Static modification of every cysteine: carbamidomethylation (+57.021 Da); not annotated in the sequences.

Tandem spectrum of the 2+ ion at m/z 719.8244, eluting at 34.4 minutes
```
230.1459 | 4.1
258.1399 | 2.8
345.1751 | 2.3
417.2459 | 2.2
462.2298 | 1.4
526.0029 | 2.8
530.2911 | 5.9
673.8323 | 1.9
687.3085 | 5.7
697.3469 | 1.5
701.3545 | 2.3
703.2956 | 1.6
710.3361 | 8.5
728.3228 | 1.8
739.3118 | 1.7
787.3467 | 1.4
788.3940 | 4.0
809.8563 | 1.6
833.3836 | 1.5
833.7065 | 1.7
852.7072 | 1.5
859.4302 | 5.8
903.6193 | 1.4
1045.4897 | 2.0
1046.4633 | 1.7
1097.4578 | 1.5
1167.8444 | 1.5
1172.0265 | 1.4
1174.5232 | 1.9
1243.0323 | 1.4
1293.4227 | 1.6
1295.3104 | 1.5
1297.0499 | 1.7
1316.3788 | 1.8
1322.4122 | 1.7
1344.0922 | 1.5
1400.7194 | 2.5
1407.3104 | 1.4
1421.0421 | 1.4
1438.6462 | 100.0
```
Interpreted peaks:
y(5)	530.2911
y(7)	701.3545
y(8)	788.3940
y(9)	859.4302
y(11)	1045.4897
y(12)	1174.5232
precursor	1438.6462
Ranked matches: {"YTEGEASGNPTQGK": 0.90}
Mods: none
Explained intensity: 63%
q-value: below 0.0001
Source protein: FeS assembly protein SufD (CPM_0642, A0A1N5TRT7)
Location: 172-185
Taxon: Cuniculiplasma divulgatum
Measured neutral mass: 1437.634 Da

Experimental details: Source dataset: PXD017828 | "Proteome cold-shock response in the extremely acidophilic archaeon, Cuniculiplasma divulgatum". The sample comes from Cuniculiplasma divulgatum. Sample conditions: strain: S5 (JCM 30642T); material: cells; medium: modified DSMZ medium 88. Cleavage enzyme: trypsin.